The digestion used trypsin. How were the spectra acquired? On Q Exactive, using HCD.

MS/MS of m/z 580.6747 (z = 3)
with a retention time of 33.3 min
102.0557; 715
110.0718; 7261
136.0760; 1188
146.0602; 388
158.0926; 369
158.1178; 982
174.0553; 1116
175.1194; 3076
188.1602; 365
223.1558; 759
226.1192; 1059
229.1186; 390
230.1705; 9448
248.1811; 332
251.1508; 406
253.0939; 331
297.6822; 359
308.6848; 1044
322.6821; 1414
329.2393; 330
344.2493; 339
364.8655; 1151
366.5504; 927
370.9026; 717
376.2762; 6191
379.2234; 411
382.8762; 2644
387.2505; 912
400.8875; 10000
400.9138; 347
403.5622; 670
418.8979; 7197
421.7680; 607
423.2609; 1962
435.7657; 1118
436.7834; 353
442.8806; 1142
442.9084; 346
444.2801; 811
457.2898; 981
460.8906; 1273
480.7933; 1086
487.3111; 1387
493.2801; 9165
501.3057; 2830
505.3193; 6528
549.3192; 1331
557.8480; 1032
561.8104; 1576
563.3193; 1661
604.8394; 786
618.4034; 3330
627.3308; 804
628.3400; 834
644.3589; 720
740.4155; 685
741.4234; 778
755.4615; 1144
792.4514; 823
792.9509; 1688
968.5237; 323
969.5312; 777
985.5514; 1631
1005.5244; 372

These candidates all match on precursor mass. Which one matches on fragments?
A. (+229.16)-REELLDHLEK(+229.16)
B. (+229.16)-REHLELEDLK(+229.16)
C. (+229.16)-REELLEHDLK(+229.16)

A fits best.

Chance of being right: 99%
Fragment annotation: y1+ = 376.28, y2+ = 505.32, y3+ = 618.40, y4+ = 755.46, b3+ = 644.36, b3++ = 322.68, b4++ = 379.22, b5++ = 435.77, b6+ = 985.55, b6++ = 493.28, b7++ = 561.81, y2-H2O+ = 487.31, y8-NH3++ = 604.84, b3-NH3+ = 627.33, b4-NH3+ = 740.42, b6-NH3+ = 968.52, imm. E = 102.06, imm. H = 110.07, cleaved tag = 230.17